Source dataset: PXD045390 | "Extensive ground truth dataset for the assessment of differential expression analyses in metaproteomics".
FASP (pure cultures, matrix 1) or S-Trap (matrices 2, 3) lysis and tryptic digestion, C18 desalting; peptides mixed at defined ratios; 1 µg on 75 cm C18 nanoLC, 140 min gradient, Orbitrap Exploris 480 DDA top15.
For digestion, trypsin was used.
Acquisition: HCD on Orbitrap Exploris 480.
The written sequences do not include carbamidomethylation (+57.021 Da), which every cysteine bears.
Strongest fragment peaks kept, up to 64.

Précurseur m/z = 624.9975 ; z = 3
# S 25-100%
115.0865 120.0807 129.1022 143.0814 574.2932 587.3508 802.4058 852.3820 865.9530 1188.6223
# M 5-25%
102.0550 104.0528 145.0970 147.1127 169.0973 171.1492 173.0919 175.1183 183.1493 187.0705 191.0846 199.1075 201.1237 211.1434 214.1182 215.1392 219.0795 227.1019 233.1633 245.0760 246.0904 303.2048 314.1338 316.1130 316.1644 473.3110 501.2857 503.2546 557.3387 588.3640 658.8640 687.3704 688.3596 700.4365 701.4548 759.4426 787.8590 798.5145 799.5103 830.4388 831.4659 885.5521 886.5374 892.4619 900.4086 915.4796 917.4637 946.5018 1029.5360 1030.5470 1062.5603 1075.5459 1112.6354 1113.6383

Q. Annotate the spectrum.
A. 147.1127 is y1, 303.2048 is y3, 473.3110 is y5, 587.3508 is y6, 700.4365 is y7, 831.4659 is y8, 946.5018 is y9, 1075.5459 is y10, 1188.6223 is y11, 658.8640 is y12 2+, 830.4388 is y15 2+, 865.9530 is y16 2+, 143.0814 is b2, 214.1182 is b3, 129.1022 is y1-H2O, 892.4619 is y17-H2O 2+, 115.0865 is a2, 316.1130 is internal-ADE, 102.0550 is imm. E, 104.0528 is imm. M

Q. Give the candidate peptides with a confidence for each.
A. AAADEVKLEDMLNGIGVK
Match confidence: 0.99
Another precursor seems to contribute: VSFIDIAEAAGR, 2+, precursor 624.83. Ions: 175.1183 is y1, 503.2546 is y5, 574.2932 is y6, 802.4058 is y8, 1062.5603 is y10